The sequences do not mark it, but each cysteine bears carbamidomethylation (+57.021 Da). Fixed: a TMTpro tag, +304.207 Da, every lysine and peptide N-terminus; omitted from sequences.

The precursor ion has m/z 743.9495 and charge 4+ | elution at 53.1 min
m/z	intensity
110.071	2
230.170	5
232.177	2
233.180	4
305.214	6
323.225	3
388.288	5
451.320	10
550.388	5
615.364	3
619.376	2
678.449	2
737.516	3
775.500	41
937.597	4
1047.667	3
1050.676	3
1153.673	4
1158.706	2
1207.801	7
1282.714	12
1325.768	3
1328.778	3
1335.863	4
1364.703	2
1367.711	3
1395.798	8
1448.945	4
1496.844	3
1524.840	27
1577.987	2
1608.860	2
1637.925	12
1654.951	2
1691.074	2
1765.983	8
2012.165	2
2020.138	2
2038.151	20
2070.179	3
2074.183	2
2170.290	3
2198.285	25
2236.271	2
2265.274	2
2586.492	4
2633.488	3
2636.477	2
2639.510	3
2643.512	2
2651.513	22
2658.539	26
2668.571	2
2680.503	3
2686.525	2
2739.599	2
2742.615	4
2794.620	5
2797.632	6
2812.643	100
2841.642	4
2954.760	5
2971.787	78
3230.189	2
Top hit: KAESEELEIQKPQVK [99%]
Molecular formula: C108[13C]28H230N24[15N]8O39
Intensity explained: 36%
Bond coverage: 12 of 14
Source protein: SRC kinase signaling inhibitor 1 (Srcin1, Q9QXY2)
Organism: Rattus norvegicus
Residues the ladder does not order: A2-E3, S4-E5
Peak assignments: y1 451.32 | y2 550.39 | y3 678.45 | y4 775.50 | y5 1207.80 | y6 1335.86 | y7 1448.95 | y8 1577.99 | y9 1691.07 | y14 2236.27 | b1 737.52 | b3 937.60 | b5 1153.67 | b6 1282.71 | b7 1395.80 | b8 1524.84 | b9 1637.93 | b10 1765.98 | b11 2198.29 | a8 1496.84 | a11 2170.29 | whole tag 305.21

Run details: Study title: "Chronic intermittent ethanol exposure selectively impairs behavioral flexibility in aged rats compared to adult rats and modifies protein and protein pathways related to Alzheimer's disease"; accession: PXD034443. The origin of the sample is Rattus norvegicus. Sample conditions: material: hippocampus; time: aged (70 weeks old at start); tmt mix: ethanol gavage and water gavage rats; fraction: 6. The digesting enzyme was trypsin. Measured on Q Exactive HF.